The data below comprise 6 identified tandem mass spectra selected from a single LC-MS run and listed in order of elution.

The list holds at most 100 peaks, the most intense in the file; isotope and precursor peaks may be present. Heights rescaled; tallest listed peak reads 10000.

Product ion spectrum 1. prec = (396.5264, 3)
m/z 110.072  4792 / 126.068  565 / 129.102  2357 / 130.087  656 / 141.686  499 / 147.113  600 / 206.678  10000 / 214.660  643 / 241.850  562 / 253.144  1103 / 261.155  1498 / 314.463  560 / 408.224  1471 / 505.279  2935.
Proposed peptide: M[Oxidation]NAVNHPFGGK (prob. 90%)
Intensity explained: 55% | Protein match: Large ribosomal subunit protein uL2 (rpl2, Q8U001) | Species: Pyrococcus furiosus
Assignments: 147.11 y_1 +K; 261.16 y_3 +GG; 408.22 y_4 +F; 505.28 y_5 +P; 253.14 y_5^2+; 129.10 y_1-18; 130.09 y_1-17; 110.07 H immonium

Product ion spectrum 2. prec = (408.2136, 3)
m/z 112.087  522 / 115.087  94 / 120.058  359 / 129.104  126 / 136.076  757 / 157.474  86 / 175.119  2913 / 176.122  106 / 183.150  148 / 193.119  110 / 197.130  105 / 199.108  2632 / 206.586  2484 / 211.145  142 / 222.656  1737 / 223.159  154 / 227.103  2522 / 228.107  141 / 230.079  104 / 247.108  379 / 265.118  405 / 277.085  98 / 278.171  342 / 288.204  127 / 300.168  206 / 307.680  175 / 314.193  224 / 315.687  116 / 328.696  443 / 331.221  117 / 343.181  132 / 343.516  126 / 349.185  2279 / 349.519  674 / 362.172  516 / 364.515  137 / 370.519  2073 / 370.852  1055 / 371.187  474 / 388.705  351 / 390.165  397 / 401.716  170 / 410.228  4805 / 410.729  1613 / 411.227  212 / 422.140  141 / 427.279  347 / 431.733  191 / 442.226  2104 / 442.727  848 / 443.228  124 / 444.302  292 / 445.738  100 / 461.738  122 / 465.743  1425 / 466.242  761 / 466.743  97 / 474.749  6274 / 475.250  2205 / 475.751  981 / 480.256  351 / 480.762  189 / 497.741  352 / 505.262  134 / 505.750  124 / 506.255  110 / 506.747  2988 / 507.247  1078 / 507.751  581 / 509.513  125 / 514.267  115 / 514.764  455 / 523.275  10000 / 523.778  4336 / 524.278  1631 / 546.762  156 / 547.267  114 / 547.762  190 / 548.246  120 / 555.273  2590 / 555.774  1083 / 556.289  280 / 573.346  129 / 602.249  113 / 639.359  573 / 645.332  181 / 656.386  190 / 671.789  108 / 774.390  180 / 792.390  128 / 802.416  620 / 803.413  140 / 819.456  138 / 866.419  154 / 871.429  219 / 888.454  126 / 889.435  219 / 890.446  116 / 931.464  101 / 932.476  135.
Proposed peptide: IPEYM[Oxidation]ELRR (prob. 99%)
Intensity explained: 71% | Protein match: Toprim domain-containing protein (PF1867, Q8TZW0) | Species: Pyrococcus furiosus
Assignments: 175.12 y_1 +R; 331.22 y_2 +R; 444.30 y_3 +L; 222.66 y_3^2+; 573.35 y_4 +E; 442.23 y_6^2+ +YM[Oxidation]; 506.75 y_7^2+ +E; 555.27 y_8^2+ +P; 370.52 y_8^3+; 211.15 b_2 +IP; 314.19 y_2-17; 427.28 y_3-17; 278.17 y_4-18^2+; 656.39 y_5-64; 866.42 y_6-17; 410.23 y_6-64^2+; 474.75 y_7-64^2+; 497.74 y_7-18^2+; 523.28 y_8-64^2+; 546.76 y_8-17^2+; 183.15 a_2; 390.17 internal-PEY; 112.09 R-17 immonium; 136.08 Y immonium; 176.12 y_1 isotope; 223.16 y_3^2+ isotope; 370.85 y_8^3+ isotope; 371.19 y_8^3+ 2nd isotope; 410.73 y_6-64^2+ isotope; 411.23 y_6-64^2+ 2nd isotope; 442.73 y_6^2+ isotope; 443.23 y_6^2+ 2nd isotope; 475.25 y_7-64^2+ isotope; 475.75 y_7-64^2+ 2nd isotope; 507.25 y_7^2+ isotope; 507.75 y_7^2+ 2nd isotope; 523.78 y_8-64^2+ isotope; 524.28 y_8-64^2+ 2nd isotope; 547.27 y_8-17^2+ isotope; 555.77 y_8^2+ isotope

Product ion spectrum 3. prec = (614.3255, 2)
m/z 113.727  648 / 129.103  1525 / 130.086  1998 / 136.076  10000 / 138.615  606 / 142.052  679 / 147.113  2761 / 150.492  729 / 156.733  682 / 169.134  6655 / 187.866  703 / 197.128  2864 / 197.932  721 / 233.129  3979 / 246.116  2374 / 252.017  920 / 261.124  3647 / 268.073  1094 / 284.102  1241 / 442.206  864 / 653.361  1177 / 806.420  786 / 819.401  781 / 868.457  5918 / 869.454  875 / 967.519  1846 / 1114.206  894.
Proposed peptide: YPVGTGPFYVK (prob. 99%)
Intensity explained: 77% | Protein match: Dipeptide-binding protein (PF1408, Q8U121) | Species: Pyrococcus furiosus
Assignments: 147.11 y_1 +K; 653.36 y_5; 868.46 y_8 +GTG; 967.52 y_9 +V; 261.12 b_2 +YP; 819.40 b_8; 129.10 y_1-18; 130.09 y_1-17; 233.13 a_2; 169.13 internal-PV-28; 197.13 internal-PV; 136.08 Y immonium; 869.45 y_8 isotope

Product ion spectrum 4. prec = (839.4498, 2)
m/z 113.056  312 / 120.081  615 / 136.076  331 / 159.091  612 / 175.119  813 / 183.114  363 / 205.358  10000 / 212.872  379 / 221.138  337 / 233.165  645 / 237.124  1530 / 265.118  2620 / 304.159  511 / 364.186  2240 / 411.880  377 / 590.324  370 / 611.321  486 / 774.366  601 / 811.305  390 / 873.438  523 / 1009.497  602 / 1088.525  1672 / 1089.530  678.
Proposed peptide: TYVLLSQVAENEGVR (prob. 90%)
Intensity explained: 41% | Protein match: Rubrerythrin (PFDSM3638_00630, A0A5C0XNS4) | Species: Pyrococcus furiosus
Assignments: 175.12 y_1 +R; 774.37 y_7; 873.44 y_8 +V; 1088.53 y_10 +SQ; 265.12 b_2 +TY; 364.19 b_3 +V; 237.12 a_2; 136.08 Y immonium; 1089.53 y_10 isotope

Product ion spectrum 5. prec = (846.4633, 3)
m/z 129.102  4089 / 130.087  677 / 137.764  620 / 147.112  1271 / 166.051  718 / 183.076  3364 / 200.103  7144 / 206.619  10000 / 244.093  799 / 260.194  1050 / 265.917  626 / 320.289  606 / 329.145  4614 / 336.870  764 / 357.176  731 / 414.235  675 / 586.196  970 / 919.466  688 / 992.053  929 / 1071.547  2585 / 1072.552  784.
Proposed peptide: AQEILENIAKEVKPDDEEILLK (prob. 90%)
Intensity explained: 66% | Protein match: Thermosome subunit (PFDSM3638_09940, A0A5C0XS07) | Species: Pyrococcus furiosus
Assignments: 147.11 y_1 +K; 260.19 y_2 +L; 1071.55 y_9; 992.05 y_17^2+; 200.10 b_2 +AQ; 329.15 b_3 +E; 129.10 y_1-18; 130.09 y_1-17; 183.08 b_2-17; 244.09 internal-EN; 357.18 internal-LEN; 586.20 internal-PDDEE; 1072.55 y_9 isotope

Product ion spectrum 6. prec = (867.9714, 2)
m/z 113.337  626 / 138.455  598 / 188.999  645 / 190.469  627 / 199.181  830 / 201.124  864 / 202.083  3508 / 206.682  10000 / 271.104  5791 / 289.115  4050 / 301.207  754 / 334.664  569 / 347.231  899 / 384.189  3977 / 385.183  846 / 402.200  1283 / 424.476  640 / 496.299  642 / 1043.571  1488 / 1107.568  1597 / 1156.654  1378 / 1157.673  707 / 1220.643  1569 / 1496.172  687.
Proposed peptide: SNSLIIGLSNM[Oxidation]LESIK (prob. 90%)
Intensity explained: 59% | Protein match: Uncharacterized protein (PFDSM3638_02810, A0A5C0XNQ3) | Species: Pyrococcus furiosus
Assignments: 347.23 y_3 +SIK; 1107.57 y_10; 1220.64 y_11 +I; 202.08 b_2 +SN; 289.12 b_3 +S; 402.20 b_4 +L; 1043.57 y_10-64; 1156.65 y_11-64; 271.10 b_3-18; 384.19 b_4-18; 201.12 internal-SL

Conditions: The sample derives from Pyrococcus furiosus. The sample: strain: HisOnly; material: His-tag affinity eluate from cell lysate; genotype: plasmid expressing 6xHis-tag only; treatment: pulldown bait: His-tag only (control); time: 12 hours growth; medium: half-strength SME with yeast extract, peptone, pyruvate; setting: 95 °C, anaerobic. Digestion protease: trypsin. MS/MS acquired on Q Exactive HF.